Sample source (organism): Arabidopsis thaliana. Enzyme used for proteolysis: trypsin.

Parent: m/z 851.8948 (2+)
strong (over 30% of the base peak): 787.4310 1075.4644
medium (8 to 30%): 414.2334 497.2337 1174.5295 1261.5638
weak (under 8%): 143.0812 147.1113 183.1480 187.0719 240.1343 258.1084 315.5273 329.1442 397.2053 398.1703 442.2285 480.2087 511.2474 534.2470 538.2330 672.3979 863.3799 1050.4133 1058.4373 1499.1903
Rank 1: AAEGISVPDNSQGQSDK (almost certain)
Monoisotopic mass: 1701.7806 Da
Intensity explained: 54%
Cleavages seen: 8 of 16
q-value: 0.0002
Neutral mass: 1701.775 Da
Order not fixed by the main ion series: E3-G4, P8-D9, N10-Q12, G13-D16
Explained peaks: 143.0812 b2, 147.1113 y1, 187.0719 internal-EG, 258.1084 internal-AEG, 329.1442 b4, 414.2334 a5, 442.2285 b5, 511.2474 b6-H2O, 534.2470 y5, 538.2330 y10^2, 863.3799 y8, 1058.4373 y10-NH3, 1075.4644 y10, 1174.5295 y11, 1261.5638 y12